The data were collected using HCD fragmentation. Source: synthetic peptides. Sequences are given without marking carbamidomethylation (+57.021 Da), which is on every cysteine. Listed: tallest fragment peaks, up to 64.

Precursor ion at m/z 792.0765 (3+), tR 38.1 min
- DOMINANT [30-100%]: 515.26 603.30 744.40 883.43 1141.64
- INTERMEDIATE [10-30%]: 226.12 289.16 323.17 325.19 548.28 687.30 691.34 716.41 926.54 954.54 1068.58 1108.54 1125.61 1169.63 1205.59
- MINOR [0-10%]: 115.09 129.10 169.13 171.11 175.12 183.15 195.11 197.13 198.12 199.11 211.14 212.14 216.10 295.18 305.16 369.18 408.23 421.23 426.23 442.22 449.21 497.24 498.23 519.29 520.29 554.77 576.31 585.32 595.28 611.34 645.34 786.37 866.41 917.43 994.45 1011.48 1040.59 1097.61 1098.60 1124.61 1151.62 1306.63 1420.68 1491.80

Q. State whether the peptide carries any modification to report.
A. No.

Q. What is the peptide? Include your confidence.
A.
#1 RYEVPVPLNTPPQPVGDPENR, probability 0.99

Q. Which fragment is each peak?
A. y1+ = 175.12, y2+ = 289.16, y4+ = 515.26, y6+ = 687.30, y7+ = 786.37, y8+ = 883.43, y8++ = 442.22, y9+ = 1011.48, y10+ = 1108.54, y10++ = 554.77, y11+ = 1205.59, y11++ = 603.30, y12+ = 1306.63, y13+ = 1420.68, b3+ = 449.21, b4+ = 548.28, b5+ = 645.34, b5++ = 323.17, b6+ = 744.40, b7++ = 421.23, b8+ = 954.54, b9+ = 1068.58, b10+ = 1169.63, b10++ = 585.32, b13+ = 1491.80, y4-H2O+ = 497.24, y4-NH3+ = 498.23, y8-NH3+ = 866.41, y9-NH3+ = 994.45, b10-H2O+ = 1151.62, b10-H2O++ = 576.31, a4+ = 520.29, a6+ = 716.41, a8+ = 926.54, a9+ = 1040.59, a10+ = 1141.64, internal VP-CO = 169.13, internal TP-CO = 171.11, internal PL-CO = 183.15, internal PP = 195.11, internal VP = 197.13, internal PQ-CO = 198.12, internal TP = 199.11, internal PL = 211.14, internal NT = 216.10, internal PQ = 226.12, internal PLN = 325.19, internal PVGD = 369.18, internal PLNT = 426.23, internal PPQPV = 519.29

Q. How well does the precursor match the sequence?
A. Calculation gives m/z 792.0765, hence an error of 0.0 ppm.

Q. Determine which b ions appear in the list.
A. b3, b4, b5, b6, b7, b8, b9, b10 and b13.